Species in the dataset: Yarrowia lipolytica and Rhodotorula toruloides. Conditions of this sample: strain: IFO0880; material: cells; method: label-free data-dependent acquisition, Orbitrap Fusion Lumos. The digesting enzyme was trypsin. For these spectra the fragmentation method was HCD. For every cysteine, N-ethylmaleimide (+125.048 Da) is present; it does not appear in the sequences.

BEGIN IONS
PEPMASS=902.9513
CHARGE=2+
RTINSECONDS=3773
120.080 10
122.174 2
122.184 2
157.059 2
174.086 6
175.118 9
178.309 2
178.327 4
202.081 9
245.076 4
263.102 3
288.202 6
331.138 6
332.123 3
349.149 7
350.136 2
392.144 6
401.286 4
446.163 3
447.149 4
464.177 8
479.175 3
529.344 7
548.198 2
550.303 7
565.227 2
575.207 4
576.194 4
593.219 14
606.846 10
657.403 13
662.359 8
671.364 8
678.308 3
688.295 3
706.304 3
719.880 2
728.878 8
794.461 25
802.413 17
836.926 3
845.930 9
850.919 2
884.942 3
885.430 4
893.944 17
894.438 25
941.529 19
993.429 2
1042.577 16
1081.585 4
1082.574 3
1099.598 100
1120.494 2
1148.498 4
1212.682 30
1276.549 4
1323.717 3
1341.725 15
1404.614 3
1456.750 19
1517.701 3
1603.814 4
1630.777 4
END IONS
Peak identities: {"immonium F": 120.080, "a2": 174.086, "y1": 175.118, "b2": 202.081, "internal DE": 245.076, "internal FD": 263.102, "y2": 288.202, "b3-18": 331.138, "b3-17": 332.123, "b3": 349.149, "internal SFD": 350.136, "internal FDE": 392.144, "y3": 401.286, "b4-18": 446.163, "b4-17": 447.149, "b4": 464.177, "internal SFDE": 479.175, "y4": 529.344, "y9^2": 550.303, "a5": 565.227, "b5-18": 575.207, "b5-17": 576.194, "b5": 593.219, "y10^2": 606.846, "y5": 657.403, "y11-18^2": 662.359, "y11^2": 671.364, "a6": 678.308, "b6-18": 688.295, "b6": 706.304, "y12-18^2": 719.880, "y12^2": 728.878, "y6": 794.461, "y13^2": 802.413, "y14-18^2": 836.926, "y14^2": 845.930, "precursor-18^2": 893.944, "precursor-17^2": 894.438, "y7": 941.529, "b9-18": 993.429, "y8": 1042.577, "y9-18": 1081.585, "y9-17": 1082.574, "y9": 1099.598, "b10": 1148.498, "y10": 1212.682, "b11": 1276.549, "y11-18": 1323.717, "y11": 1341.725, "b12": 1404.614, "y12": 1456.750, "b13": 1517.701, "y13": 1603.814, "b14": 1630.777}
Hits:
#1 NSFDEIGTFHQQILR | confident
Modified residues: none
Molecular formula: C80H121N23O25
Theoretical neutral mass: 1803.8904 Da
Precursor error: -1.3 ppm
Explained intensity: 96%
Bonds covered: 14 of 14
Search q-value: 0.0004
Neutral mass: 1803.888 Da